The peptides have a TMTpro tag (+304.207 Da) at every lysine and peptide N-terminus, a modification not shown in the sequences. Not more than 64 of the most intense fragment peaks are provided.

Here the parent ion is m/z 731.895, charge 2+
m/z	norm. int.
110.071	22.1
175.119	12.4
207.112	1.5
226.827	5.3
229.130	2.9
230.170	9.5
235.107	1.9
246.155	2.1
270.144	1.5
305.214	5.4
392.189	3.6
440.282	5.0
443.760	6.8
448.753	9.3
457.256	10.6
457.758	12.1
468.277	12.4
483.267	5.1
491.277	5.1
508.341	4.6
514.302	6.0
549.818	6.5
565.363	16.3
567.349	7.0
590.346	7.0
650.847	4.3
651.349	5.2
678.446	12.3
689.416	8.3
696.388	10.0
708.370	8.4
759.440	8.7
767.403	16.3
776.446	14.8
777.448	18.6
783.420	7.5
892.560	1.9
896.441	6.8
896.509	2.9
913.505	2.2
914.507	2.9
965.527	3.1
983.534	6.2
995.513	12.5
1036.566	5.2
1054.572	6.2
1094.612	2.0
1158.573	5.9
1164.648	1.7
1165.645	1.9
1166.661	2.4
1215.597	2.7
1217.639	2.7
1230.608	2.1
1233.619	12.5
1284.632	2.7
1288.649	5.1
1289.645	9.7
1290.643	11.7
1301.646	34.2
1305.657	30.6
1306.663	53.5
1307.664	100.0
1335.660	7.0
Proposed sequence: YVESLSAYAR (prob. 99%)
Modified residues: only the fixed ones
Elemental formula: C60[13C]7H104N14[15N]2O20
Backbone bonds with an ion: 9 of 9
Precursor neutral mass: 1461.775 Da
Order not shown by the fragments: none
Assignments: y1 = 175.12, y2 = 246.16, y7 = 767.40, y8 = 896.44, y9 = 995.51, b1 = 468.28, b2 = 567.35, b3 = 696.39, b4 = 783.42, b5 = 896.51, b6 = 983.53, b7 = 1054.57, b8 = 1217.64, y2-17 = 229.13, y3-17 = 392.19, b6-18 = 965.53, b7-18 = 1036.57, a1 = 440.28, intact tag = 305.21
Looks chimeric with: GEVVSHIASDNVLGGK (3+), giving b2 = 491.28, y2 = 508.34, y3 = 565.36, b3 = 590.35, y4 = 678.45, b4 = 689.42, b5 = 776.45, b6 = 913.51, y9 = 1164.65

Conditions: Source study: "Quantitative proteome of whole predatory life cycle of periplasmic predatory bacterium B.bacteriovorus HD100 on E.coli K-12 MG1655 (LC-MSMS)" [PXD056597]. The origin of the sample is Bdellovibrio bacteriovorus HD100. Recorded for this sample: strain: HD100 and K-12 MG1655; material: cell pellet; genotype: wild type; medium: Ca/HEPES buffer. Proteolysis: trypsin. Source instrument: Orbitrap Fusion Lumos.